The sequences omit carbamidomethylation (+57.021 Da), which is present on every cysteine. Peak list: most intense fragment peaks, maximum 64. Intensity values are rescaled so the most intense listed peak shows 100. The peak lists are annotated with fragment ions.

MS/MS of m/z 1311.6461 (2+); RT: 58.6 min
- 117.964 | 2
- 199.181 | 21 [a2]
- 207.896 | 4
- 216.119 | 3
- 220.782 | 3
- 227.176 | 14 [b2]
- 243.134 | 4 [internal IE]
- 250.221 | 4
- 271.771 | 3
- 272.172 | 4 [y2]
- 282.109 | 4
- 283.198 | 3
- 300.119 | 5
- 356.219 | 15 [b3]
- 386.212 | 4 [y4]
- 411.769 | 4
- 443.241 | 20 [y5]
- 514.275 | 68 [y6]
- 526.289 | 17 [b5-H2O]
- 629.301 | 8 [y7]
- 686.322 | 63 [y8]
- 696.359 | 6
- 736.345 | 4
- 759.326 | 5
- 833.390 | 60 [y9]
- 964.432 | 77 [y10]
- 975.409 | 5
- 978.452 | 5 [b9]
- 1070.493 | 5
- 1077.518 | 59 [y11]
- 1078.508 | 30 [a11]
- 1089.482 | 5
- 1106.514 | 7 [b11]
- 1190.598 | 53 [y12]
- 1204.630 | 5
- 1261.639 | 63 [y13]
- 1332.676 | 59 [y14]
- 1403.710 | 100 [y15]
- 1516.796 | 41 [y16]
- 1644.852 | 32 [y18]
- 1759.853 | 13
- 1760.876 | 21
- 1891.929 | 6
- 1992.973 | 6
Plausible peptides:
#1 LIESTSTMDGAIAAALLMFGDAGGGPR (prob. 99%)
Modified residues: none | Formula: C112H184N30O38S2 | Calculated monoisotopic mass: 2621.2829 Da | Precursor error: -2.0 ppm | Explained intensity: 87% | Taxon: Homo sapiens | Neutral mass: 2621.278 Da

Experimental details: organism=Homo sapiens. Digested with trypsin. Fragmentation = HCD.